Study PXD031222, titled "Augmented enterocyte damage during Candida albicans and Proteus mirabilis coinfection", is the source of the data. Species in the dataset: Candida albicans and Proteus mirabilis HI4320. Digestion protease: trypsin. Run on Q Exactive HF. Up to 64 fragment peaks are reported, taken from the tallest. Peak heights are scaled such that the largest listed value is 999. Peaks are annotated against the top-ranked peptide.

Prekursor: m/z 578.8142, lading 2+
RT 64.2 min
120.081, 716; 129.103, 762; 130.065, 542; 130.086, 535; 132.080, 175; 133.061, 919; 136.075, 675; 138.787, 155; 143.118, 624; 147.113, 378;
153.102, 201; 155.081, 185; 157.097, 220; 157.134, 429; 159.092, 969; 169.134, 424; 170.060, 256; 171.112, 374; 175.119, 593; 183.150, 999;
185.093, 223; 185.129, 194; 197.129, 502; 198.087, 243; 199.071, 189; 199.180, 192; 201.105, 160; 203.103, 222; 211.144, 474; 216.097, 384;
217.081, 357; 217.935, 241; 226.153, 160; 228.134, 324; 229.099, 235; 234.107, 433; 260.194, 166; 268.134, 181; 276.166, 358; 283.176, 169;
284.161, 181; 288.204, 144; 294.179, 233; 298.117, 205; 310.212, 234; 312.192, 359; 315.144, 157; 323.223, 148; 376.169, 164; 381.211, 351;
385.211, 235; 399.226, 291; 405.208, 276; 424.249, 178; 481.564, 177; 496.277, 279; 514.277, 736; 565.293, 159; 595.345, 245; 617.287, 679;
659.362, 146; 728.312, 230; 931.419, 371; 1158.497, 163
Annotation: 133.061 = y1, 234.107 = y2, 211.144 = b2, 312.192 = b3, 399.226 = b4, 496.277 = b5, 595.345 = b6, 216.097 = y2-18, 217.081 = y2-17, 294.179 = b3-18, 381.211 = b4-18, 183.150 = a2, 284.161 = SPV internal, 310.212 = PVL internal, 385.211 = TSPV internal
Proposed peptide: PLTSPVLNTTN (confidence 99%)
Mods: none
Formula: C50H85N13O18
Calculated mass: 1155.6136 Da
Error: +0.3 ppm
Bonds covered: 7 of 10
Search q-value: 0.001
From protein: Outer membrane protein TolC (tolC, B4EW37)
Residues: 455-465